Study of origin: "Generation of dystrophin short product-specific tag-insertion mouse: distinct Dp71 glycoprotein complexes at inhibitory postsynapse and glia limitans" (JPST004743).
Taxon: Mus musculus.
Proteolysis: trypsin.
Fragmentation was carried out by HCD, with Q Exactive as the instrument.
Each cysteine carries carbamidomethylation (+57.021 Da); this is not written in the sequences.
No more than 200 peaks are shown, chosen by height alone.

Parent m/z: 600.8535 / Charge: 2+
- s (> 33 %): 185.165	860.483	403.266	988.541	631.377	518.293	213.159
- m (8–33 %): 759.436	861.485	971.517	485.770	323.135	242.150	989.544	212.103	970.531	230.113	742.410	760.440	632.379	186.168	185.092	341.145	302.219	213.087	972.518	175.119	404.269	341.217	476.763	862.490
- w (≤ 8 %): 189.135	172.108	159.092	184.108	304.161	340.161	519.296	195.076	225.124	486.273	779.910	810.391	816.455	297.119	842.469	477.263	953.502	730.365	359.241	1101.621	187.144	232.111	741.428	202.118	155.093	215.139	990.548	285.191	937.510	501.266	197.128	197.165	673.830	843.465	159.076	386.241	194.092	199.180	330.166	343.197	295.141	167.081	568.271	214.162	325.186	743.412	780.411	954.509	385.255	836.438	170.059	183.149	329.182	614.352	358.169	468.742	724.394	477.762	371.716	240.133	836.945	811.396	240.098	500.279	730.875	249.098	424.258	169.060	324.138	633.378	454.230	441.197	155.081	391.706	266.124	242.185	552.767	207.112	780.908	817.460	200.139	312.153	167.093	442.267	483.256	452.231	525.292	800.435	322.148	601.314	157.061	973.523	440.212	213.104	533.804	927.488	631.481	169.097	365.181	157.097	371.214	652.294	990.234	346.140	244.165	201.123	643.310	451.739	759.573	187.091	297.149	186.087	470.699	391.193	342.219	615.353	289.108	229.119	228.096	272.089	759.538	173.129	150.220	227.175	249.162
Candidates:
1. VLQTQLDTLR(+14.02) (good, 90%)
Calculated monoisotopic mass: 1199.6874 Da | Precursor error: +4.2 ppm | Bond coverage: 9 of 9 | Measured neutral mass: 1199.692 Da
Fragment assignments:
189.14  y(1)
302.22  y(2)
403.27  y(3)
518.29  y(4)
631.38  y(5)
759.44  y(6)
860.48  y(7)
988.54  y(8)
1101.62  y(9)
213.16  b(2)
341.22  b(3)
442.27  b(4)
172.11  y(1)-NH3
285.19  y(2)-NH3
385.26  y(3)-H2O
386.24  y(3)-NH3
500.28  y(4)-H2O
501.27  y(4)-NH3
614.35  y(5)-NH3
741.43  y(6)-H2O
742.41  y(6)-NH3
371.21  y(6)-H2O++
842.47  y(7)-H2O
970.53  y(8)-H2O
971.52  y(8)-NH3
485.77  y(8)-H2O++
424.26  b(4)-H2O
185.17  a(2)
187.14  internal-TL-CO
197.13  internal-TL-H2O
201.12  internal-LD-CO
202.12  internal-QT-CO
212.10  internal-QT-H2O
215.14  internal-TL
229.12  internal-LD
230.11  internal-QT
242.15  internal-LQ
312.15  internal-LDT-H2O
325.19  internal-LQT-H2O
330.17  internal-LDT
343.20  internal-LQT
186.17  a(2) iso1
213.10  internal-QT-H2O iso1
214.16  b(2) iso1
342.22  b(3) iso1
404.27  y(3) iso1
486.27  y(8)-H2O++ iso1
519.30  y(4) iso1
615.35  y(5)-NH3 iso1
632.38  y(5) iso1
633.38  y(5) iso2
743.41  y(6)-NH3 iso1
760.44  y(6) iso1
843.47  y(7)-H2O iso1
861.49  y(7) iso1
862.49  y(7) iso2
972.52  y(8)-NH3 iso1
973.52  y(8)-NH3 iso2
989.54  y(8) iso1
990.55  y(8) iso2